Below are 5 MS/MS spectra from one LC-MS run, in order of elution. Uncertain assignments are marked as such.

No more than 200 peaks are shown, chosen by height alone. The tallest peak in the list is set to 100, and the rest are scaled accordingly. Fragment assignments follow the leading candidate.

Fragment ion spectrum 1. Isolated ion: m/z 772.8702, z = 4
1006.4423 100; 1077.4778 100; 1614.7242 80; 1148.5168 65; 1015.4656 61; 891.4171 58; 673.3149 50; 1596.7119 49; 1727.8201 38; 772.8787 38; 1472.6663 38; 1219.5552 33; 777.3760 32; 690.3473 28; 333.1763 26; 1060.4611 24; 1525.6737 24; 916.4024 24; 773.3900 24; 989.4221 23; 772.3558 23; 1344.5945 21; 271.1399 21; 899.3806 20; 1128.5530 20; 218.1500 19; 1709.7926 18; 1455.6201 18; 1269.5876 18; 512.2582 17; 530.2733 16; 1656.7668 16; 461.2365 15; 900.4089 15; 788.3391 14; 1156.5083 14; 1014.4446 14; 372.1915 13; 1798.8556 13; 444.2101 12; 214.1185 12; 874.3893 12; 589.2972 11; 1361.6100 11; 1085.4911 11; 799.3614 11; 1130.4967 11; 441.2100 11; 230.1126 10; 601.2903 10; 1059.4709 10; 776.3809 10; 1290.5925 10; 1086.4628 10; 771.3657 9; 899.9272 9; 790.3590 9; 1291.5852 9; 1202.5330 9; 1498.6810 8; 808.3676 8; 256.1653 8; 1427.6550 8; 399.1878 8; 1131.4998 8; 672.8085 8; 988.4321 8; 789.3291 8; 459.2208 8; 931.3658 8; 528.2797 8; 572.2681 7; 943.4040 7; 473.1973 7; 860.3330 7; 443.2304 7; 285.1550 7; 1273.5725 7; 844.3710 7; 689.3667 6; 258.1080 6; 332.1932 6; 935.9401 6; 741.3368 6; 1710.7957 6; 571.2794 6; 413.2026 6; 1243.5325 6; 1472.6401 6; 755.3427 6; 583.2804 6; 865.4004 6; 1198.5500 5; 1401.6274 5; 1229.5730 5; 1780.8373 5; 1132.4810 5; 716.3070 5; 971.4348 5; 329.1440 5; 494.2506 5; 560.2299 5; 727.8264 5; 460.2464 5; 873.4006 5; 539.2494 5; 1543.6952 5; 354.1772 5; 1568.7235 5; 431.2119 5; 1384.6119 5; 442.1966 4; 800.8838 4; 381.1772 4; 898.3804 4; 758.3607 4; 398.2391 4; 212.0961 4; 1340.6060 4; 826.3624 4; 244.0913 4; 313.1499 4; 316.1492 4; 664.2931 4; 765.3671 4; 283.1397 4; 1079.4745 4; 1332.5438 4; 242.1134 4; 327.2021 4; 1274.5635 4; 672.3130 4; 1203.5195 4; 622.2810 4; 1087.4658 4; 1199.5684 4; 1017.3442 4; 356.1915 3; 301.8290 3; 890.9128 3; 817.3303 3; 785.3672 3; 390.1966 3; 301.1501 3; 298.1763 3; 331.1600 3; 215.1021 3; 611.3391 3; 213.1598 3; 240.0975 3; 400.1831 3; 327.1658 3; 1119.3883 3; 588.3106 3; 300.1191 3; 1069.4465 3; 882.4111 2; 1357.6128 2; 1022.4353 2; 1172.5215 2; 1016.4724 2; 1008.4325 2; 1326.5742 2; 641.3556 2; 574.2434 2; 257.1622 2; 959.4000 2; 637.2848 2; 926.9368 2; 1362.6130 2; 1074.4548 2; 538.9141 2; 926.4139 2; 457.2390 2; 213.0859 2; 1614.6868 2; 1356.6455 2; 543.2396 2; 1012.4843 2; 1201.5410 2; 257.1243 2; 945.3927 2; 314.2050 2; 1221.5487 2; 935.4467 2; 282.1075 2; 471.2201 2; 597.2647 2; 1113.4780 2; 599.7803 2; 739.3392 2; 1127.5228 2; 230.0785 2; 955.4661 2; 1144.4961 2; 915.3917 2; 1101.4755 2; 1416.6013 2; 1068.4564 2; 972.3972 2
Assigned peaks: 214.12 -> int(AAA) | 218.15 -> y2 | 230.08 -> int(DN) | 230.11 -> int(QT) | 240.10 -> int(EQ-H2O) | 244.09 -> int(DQ) | 256.17 -> int(AAI) | 257.12 -> int(QQ) | 257.16 -> int(QK) | 258.11 -> int(EQ) | 271.14 -> b3 | 283.14 -> int(AQT-H2O) | 285.16 -> int(AAAA) | 301.15 -> int(AQT) | 316.15 -> y3-NH3 | 327.20 -> int(AAIA) | 329.14 -> int(EQA) | 331.16 -> int(TSAA) | 333.18 -> y3 | 354.18 -> b4-H2O | 372.19 -> b4 | 400.18 -> int(EQAA) | 441.21 -> b5-H2O | 442.20 -> b5-NH3 | 444.21 -> y4-NH3 | 457.24 -> int(KEQA) | 459.22 -> b5 | 461.24 -> y4 | 473.20 -> int(TQQN(+0.98)) | 539.25 -> y10++ | 572.27 -> y5-NH3 | 583.28 -> b7-H2O | 589.30 -> y5 | 599.78 -> b12-NH3++ | 601.29 -> b7 | 637.28 -> y13-NH3++ | 664.29 -> b13-NH3++ | 672.31 -> y14-H2O++ | 672.81 -> b13++ | 673.31 -> y6-NH3 | 690.35 -> y6 | 727.83 -> b14-H2O++ | 777.38 -> y7 | 799.36 -> b16-NH3++ | 826.36 -> b9-H2O | 844.37 -> b9 | 873.40 -> y8-H2O | 874.39 -> y8-NH3 | 890.91 -> b18-H2O++ | 891.42 -> y8 | 899.93 -> b18++ | 926.94 -> b19-NH3++ | 935.45 -> b19++ | 959.40 -> b10 | 988.43 -> y9-H2O | 989.42 -> y9-NH3 | 1006.44 -> y9 | 1059.47 -> y10-H2O | 1060.46 -> y10-NH3 | 1069.45 -> b11-H2O | 1077.48 -> y10 | 1130.50 -> y11-H2O | 1131.50 -> y11-H2O M+1 | 1148.52 -> y11 | 1198.55 -> b12-NH3 | 1201.54 -> y12-H2O | 1202.53 -> y12-NH3 | 1219.56 -> y12 | 1273.57 -> y13-NH3 | 1290.59 -> y13 | 1291.59 -> y13 M+1 | 1326.57 -> b13-H2O | 1344.59 -> b13 | 1361.61 -> y14 | 1362.61 -> y14 M+1 | 1427.66 -> b29-NH3++ | 1455.62 -> b14-NH3 | 1472.67 -> b14 | 1525.67 -> b15-H2O | 1543.70 -> b15 | 1596.71 -> b16-H2O | 1614.72 -> b16 | 1709.79 -> b17-H2O | 1710.80 -> b17-H2O M+1 | 1727.82 -> b17 | 1780.84 -> b18-H2O | 1798.86 -> b18
Leading candidate: AAQTSAADQDQKEQAAIAAAAADNSTQQN(+0.98)AK [strong]; AAQTSAADQDQKEQAAIAAAAADNSTQQ(+0.98)NAK [very weak]
These differ only in where the modification sits.
Modifications: deamidation on N29
Chemical formula: C123H202N40O53
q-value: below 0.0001
Species: Sordaria macrospora
Order taken from the database: A1-Q3, D8-Q9, Q11-E13, A30-K31

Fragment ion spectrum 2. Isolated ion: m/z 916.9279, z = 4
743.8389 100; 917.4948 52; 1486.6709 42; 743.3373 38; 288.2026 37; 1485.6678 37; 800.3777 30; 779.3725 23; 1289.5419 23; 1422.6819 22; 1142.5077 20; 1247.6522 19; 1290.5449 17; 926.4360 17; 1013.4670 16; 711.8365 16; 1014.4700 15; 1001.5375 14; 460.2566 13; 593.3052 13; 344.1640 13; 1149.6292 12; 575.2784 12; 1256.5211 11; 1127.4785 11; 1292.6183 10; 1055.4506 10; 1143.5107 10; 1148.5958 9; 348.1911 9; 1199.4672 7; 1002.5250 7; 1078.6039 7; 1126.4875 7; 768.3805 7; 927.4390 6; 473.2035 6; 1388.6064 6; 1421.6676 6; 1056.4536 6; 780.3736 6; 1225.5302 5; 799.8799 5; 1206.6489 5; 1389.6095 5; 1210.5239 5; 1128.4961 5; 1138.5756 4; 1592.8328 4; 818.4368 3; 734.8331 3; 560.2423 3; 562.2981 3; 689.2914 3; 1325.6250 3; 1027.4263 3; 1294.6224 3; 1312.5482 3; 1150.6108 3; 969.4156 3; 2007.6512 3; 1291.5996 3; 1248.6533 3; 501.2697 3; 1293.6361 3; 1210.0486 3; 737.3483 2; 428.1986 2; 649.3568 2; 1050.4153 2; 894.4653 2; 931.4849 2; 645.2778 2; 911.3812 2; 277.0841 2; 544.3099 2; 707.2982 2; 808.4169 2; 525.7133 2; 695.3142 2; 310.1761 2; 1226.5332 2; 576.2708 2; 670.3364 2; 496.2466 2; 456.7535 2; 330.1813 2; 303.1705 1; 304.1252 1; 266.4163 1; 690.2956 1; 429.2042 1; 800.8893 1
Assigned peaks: 310.18 -> y2 | 330.18 -> b6++ | 456.75 -> b9-H2O++ | 496.25 -> y3 | 501.27 -> b10++ | 562.30 -> b5 | 576.27 -> y4-NH3 | 593.31 -> y4 | 969.42 -> y7 | 1001.54 -> b10 | 1127.48 -> y9 | 1148.60 -> b11 | 1247.65 -> b12 | 1248.65 -> b12 M+1 | 1256.52 -> y10
Leading candidate: KVGYNPATVAFVPISGFNGDNM(+15.99)LEASTN(+0.98)C(+57.02)PWYK [weak]; KVGYNPATVAFVPISGFN(+0.98)GDNM(+15.99)LEASTNC(+57.02)PWYK [very weak]
These differ only in where the modification sits.

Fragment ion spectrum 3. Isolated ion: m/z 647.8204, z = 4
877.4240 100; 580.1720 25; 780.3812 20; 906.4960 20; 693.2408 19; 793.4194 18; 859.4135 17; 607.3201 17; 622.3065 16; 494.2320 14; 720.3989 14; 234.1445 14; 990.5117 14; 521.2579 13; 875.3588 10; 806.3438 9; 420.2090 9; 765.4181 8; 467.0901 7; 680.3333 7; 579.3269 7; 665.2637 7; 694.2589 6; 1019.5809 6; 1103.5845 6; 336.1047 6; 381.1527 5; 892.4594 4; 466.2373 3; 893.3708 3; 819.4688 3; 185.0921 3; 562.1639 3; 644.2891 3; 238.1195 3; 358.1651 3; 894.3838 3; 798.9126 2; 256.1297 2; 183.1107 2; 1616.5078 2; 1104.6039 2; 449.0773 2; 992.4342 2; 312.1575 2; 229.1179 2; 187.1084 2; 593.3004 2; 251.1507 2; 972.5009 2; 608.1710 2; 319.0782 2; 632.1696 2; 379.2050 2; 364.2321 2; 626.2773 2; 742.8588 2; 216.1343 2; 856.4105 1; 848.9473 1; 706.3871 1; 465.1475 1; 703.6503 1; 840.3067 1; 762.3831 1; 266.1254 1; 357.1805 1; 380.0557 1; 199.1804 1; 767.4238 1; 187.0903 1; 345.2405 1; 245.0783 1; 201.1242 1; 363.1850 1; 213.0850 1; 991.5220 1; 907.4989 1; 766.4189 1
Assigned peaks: 183.11 -> int(LS-H2O) | 185.09 -> int(PS) | 187.11 -> int(SV) | 201.12 -> int(LS) | 216.13 -> y2-H2O | 229.12 -> int(DI) | 234.14 -> y2 | 238.12 -> int(PSA-H2O) | 245.08 -> int(ED) | 251.15 -> int(HL) | 256.13 -> int(PSA) | 266.13 -> int(QH) | 336.10 -> b2 | 363.19 -> y3 | 364.23 -> int(HLI) | 381.15 -> int(DQH) | 420.21 -> y4 | 449.08 -> int(C(+119.00)ED-H2O) | 465.15 -> b3 | 467.09 -> int(C(+119.00)ED) | 494.23 -> int(LDQH) | 521.26 -> y5 | 562.16 -> b4-H2O | 580.17 -> b4 | 622.31 -> y6 | 780.38 -> y8 | 798.91 -> y15++ | 806.34 -> b6 | 856.41 -> b14++ | 859.41 -> y9-H2O | 875.36 -> b7-H2O | 877.42 -> y9 | 893.37 -> b7 | 972.50 -> y10-H2O | 990.51 -> y10 | 991.52 -> y10 M+1 | 992.43 -> b8 | 1103.58 -> y11
Leading candidate: IC(+119.00)EDILSVLDQHLIPSATTGESK [strong]
Modifications: cysteinylation on C2
Chemical formula: C109H182N28O40S2
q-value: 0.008
Species: Sordaria macrospora
Order taken from the database: I1-C2, L9-H12, S16-A17, S22-K23

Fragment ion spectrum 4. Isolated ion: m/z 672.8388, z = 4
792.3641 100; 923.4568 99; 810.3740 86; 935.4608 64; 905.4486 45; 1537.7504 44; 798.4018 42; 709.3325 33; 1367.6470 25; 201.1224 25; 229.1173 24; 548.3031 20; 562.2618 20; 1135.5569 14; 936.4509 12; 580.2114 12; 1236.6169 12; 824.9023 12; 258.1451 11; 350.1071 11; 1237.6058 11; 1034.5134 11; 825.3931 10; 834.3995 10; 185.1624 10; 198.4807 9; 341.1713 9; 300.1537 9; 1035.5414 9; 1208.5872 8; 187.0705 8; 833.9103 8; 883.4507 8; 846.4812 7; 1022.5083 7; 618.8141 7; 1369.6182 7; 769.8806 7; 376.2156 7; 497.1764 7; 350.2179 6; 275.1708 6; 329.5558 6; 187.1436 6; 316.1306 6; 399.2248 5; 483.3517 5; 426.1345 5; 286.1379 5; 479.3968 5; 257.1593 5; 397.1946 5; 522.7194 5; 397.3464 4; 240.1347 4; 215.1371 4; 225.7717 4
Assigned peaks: 185.16 -> a2 | 187.07 -> int(EG) | 187.14 -> int(TI-CO) | 201.12 -> int(TV) | 215.14 -> int(TI) | 229.12 -> int(VE) | 257.16 -> y2-H2O | 258.15 -> y2-NH3 | 275.17 -> y2 | 286.14 -> int(VEG) | 300.15 -> int(EGL) | 350.11 -> int(HDN(-17.03)) | 350.22 -> b3 | 376.22 -> y3 | 399.22 -> int(IVEG) | 497.18 -> int(HDN(-17.03)F) | 548.30 -> y5 | 562.26 -> b5 | 618.81 -> y11++ | 709.33 -> b6 | 792.36 -> b7-H2O | 798.40 -> y7 | 810.37 -> b7 | 824.90 -> y15-H2O++ | 825.39 -> y15-NH3++ | 833.91 -> y15++ | 883.45 -> y16++ | 905.45 -> b8-H2O | 923.46 -> b8 | 935.46 -> y8 | 1022.51 -> b9 | 1034.51 -> y9 | 1135.56 -> y10 | 1208.59 -> b11 | 1236.62 -> y11 | 1367.65 -> y12 | 1537.75 -> y14
Leading candidate: VIHDN(-17.03)FTIVEGLMTTVHSYTATQK [moderate]

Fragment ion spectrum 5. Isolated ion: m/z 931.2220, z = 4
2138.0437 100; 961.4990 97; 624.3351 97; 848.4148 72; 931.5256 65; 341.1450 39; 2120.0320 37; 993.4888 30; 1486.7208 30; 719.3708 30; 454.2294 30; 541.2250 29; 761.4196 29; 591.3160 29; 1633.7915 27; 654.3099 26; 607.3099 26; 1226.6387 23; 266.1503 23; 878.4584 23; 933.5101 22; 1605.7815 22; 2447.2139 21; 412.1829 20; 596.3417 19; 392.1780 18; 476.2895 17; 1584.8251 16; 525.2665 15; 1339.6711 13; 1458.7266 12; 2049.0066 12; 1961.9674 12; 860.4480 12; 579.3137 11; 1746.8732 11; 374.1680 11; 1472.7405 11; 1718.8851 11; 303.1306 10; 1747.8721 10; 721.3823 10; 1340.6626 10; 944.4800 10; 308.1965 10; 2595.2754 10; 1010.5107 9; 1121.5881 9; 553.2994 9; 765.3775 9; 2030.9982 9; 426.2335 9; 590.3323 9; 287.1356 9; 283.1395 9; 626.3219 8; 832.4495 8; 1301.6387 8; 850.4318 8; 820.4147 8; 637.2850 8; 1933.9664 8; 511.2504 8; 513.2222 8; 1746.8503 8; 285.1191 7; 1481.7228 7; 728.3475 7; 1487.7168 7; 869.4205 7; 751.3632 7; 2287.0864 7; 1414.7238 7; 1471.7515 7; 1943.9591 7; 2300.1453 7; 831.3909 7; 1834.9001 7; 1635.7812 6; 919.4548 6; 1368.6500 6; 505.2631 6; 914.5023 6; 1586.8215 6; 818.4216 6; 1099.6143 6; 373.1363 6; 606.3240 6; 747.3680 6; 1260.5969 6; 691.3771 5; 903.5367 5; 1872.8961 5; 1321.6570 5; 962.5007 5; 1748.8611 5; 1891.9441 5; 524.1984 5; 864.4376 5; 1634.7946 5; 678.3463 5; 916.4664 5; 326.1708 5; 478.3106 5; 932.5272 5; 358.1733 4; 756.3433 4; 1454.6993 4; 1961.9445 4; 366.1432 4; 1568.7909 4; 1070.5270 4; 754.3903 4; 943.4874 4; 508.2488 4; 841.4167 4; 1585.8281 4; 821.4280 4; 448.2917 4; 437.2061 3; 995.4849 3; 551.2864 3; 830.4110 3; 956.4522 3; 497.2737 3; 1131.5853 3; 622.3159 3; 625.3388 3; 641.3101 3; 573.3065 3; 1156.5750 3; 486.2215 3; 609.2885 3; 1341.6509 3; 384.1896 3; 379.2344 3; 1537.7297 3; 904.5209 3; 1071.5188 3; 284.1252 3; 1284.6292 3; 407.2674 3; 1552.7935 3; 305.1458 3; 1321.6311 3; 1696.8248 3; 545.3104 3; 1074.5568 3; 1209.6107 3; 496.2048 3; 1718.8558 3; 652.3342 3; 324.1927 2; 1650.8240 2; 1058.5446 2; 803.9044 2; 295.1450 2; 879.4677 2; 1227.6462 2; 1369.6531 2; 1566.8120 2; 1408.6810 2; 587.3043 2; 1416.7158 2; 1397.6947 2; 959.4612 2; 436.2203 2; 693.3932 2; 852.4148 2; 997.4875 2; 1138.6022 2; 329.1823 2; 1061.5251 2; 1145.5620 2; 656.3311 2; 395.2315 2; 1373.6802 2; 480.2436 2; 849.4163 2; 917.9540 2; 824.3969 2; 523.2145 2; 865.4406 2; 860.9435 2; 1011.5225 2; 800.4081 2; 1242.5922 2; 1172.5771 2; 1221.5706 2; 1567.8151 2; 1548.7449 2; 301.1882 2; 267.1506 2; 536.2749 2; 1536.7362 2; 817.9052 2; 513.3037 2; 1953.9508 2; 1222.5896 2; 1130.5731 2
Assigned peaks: 266.15 -> int(PPA) | 267.15 -> int(PPA) M+1 | 283.14 -> int(PAN) | 284.13 -> int(APD) | 287.14 -> y4-H2O | 303.13 -> int(SGAS) | 305.15 -> y4 | 308.20 -> int(LPP) | 326.17 -> int(PID) | 329.18 -> int(ISGA) | 341.15 -> int(PDQ) | 373.14 -> int(NEE) | 374.17 -> y5-H2O | 379.23 -> int(PLPA) | 392.18 -> y5 | 412.18 -> int(APDQ) | 454.23 -> int(PDQL) | 476.29 -> int(PPLPA) | 486.22 -> int(NEEL) | 505.26 -> y6 | 511.25 -> b5 | 541.23 -> int(PANEE) | 551.29 -> int(PDQLP) | 590.33 -> int(PPLPAN) | 591.32 -> int(PPAPID) | 596.34 -> a6 | 606.32 -> b6-H2O | 607.31 -> b6-NH3 | 622.32 -> int(PLPANE) | 624.34 -> b6 | 625.34 -> b6 M+1 | 641.31 -> int(KW(+31.99)FF) | 652.33 -> y7 | 654.31 -> int(PANEEL) | 693.39 -> a7 | 721.38 -> b7 | 864.44 -> y32++++ | 914.50 -> b9-NH3 | 1099.61 -> b11 | 1145.56 -> y10 | 1242.59 -> y11-H2O | 1260.60 -> y11 | 1373.68 -> y12 | 1454.70 -> b14-NH3 | 1471.75 -> b14 | 1566.81 -> b15-H2O | 1567.82 -> b15-H2O M+1 | 1584.83 -> b15 | 1585.83 -> b15 M+1 | 1586.82 -> b15 M+2 | 1718.86 -> y32-H2O++ | 1872.90 -> y17 | 1943.96 -> y18 | 2120.03 -> y20-H2O | 2138.04 -> y20
Leading candidate: VAPDQLPPLPANEELPPAPIDSSIDKW(+31.99)FFISGASA [very weak]

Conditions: In terms of species, the sample is from Sordaria macrospora. The sample: strain: R19027 (wild type); genotype: wild type; genome: PRJNA391581; material: mycelium; time: 7 days; medium: BMM liquid medium; method: trypsin digestion, pH 8. Cleavage enzyme: trypsin.